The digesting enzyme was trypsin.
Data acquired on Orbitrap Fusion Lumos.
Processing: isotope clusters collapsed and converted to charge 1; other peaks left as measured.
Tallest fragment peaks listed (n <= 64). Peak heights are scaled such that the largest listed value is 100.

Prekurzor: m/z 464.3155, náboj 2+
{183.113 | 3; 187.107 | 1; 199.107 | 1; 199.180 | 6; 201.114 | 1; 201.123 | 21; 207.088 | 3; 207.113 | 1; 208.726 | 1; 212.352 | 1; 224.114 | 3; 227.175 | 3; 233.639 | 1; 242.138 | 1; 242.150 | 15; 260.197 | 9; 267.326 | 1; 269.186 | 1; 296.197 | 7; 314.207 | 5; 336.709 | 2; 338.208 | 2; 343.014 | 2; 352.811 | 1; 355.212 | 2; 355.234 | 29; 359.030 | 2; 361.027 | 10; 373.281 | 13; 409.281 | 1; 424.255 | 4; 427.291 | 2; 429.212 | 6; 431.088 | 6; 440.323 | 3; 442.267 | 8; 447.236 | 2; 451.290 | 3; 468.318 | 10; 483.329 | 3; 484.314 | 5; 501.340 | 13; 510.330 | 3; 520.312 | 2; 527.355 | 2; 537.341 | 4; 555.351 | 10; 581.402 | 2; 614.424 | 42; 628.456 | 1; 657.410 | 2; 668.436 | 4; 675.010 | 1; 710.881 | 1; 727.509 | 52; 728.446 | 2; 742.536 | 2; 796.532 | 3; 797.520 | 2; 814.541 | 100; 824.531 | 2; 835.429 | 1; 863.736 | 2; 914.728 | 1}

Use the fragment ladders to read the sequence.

Given a precursor m/z of 464.3155 and a charge of 2+, the neutral mass equals 926.616 Da.

y ions in order from the C-terminus, measured from water plus a proton (19.018):
y2 260.197: +241.179 = perhaps K + L/I (order unknown)
y3 373.281: +113.084 = L/I
y4 501.340: +128.059 = Q
y5 614.424: +113.084 = L/I
y6 727.509: +113.085 = L/I
y7 814.541: +87.032 = S
From the last y ion to the intact peptide (MH+): 113.08 = L/I

Beginning at a proton (1.007), read the b ions from the N-terminus:
b2 201.123: +200.116 = perhaps L/I + S, or T + V (order unknown)
b3 314.207: +113.084 = L/I
b4 427.291: +113.084 = L/I
b5 555.351: +128.060 = Q
b6 668.436: +113.085 = L/I
Final b -> MH+ less water: 241.18 = perhaps K + L/I (order unknown)

Together the steps give LSLLQL{241.179}, with each open stretch written as its mass. L is written for L/I.

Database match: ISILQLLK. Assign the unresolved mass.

LK weighs 241.179, for the gap of 241.179.
The whole peptide comes to 926.616 Da, against 926.616 measured.

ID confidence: 0.85
Other possibilities: LSIIQIIK, 0.10
Ion assignments (first sequence): 183.113 b2-H2O, 199.180 int. IL-CO, 201.123 b2, 227.175 int. IL, 242.150 int. LQ, 260.197 y2, 296.197 b3-H2O, 314.207 b3, 355.234 int. ILQ, 373.281 y3, 409.281 b4-H2O, 427.291 b4, 442.267 int. SILQ, 468.318 int. ILQL, 483.329 y4-H2O, 484.314 y4-NH3, 501.340 y4, 527.355 a5, 537.341 b5-H2O, 555.351 b5, 614.424 y5, 668.436 b6, 727.509 y6, 796.532 y7-H2O, 797.520 y7-NH3, 814.541 y7